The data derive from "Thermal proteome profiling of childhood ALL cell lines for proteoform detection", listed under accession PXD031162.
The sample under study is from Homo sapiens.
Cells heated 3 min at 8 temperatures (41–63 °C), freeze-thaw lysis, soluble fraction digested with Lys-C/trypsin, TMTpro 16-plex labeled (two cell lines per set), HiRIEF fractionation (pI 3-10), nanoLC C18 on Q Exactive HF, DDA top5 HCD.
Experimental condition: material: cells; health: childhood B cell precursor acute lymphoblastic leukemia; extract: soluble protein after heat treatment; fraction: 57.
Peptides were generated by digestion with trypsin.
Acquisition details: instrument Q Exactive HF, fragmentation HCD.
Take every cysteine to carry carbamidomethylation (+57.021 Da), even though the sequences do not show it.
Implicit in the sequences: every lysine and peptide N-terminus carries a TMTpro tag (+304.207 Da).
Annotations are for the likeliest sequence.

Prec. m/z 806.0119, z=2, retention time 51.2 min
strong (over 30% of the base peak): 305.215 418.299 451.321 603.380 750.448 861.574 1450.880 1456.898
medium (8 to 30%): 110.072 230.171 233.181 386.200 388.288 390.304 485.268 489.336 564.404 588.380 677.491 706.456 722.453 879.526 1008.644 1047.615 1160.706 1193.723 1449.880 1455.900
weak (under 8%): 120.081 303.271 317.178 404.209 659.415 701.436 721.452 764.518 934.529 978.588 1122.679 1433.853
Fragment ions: 451.32 (y1 +K), 564.40 (y2 +I), 677.49 (y3 +L), 764.52 (y4 +S), 861.57 (y5 +P), 1008.64 (y6 +F), 1122.68 (y7 +N), 1193.72 (y8 +A), 418.30 (b1 +L), 489.34 (b2 +A), 603.38 (b3 +N), 750.45 (b4 +F), 934.53 (b6 +PS), 1047.62 (b7 +L), 1160.71 (b8 +I), 390.30 (a1), 722.45 (a4), 120.08 (Imm-F), 305.22 (cleaved tag)
Call: LANFPSLIK [0.99]
PTMs: only the fixed ones; Bond coverage: 8 of 8; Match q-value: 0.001; Protein match: Protein O-GlcNAcase (OGA, O60502); Protein positions: 836-844; Neutral mass: 1610.009 Da; Specificity: one end was not made by the enzyme; Stretches of unproven order: none